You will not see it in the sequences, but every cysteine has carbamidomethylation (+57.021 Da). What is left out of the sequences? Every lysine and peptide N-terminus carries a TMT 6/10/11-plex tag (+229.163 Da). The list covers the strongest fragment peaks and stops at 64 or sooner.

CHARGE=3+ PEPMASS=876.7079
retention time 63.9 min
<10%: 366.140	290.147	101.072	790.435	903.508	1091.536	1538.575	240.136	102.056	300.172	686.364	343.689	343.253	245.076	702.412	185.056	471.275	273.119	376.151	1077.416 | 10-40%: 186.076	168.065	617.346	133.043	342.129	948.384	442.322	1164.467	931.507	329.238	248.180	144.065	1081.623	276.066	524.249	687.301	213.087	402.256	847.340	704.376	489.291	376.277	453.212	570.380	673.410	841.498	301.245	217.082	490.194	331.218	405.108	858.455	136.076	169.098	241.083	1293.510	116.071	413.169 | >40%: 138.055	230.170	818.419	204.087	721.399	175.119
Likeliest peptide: TASQSNICDEESETCYAYDR
ID confidence: firm
Modified residues: only the fixed ones
Elemental formula: C103[13C]4H163N28[15N]O44S2
Backbone bonds with an ion: 18 of 19
Observed mass: 2627.102 Da
Order not fixed by the main ion series: D9-E10
Fragment assignments: whole tag (230.170), b6 (818.419), y1 (175.119), b4 (617.346), C(cam) immonium (133.043), y7 (948.384), y9 (1164.467), b7 (931.507), y4 (524.249), y5 (687.301), b2 (402.256), y6 (847.340), b5 (704.376), b3 (489.291), y3 (453.212), b1 (331.218), int(CDE) (405.108), Y immonium (136.076), y10 (1293.510), y2 (290.147), Q immonium (101.072), a7 (903.508), b8 (1091.536), E immonium (102.056), b5-18 (686.364), b3-18 (471.275), y2-17 (273.119), y8 (1077.416)

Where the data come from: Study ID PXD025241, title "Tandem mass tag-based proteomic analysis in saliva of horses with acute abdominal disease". Sample from Equus caballus. Conditions of this sample: material: saliva; mixed conditions: acute abdominal disease and healthy horses with pooled internal standard. The sample was digested using trypsin. The mass spectrometer used for acquisition was Q Exactive Plus.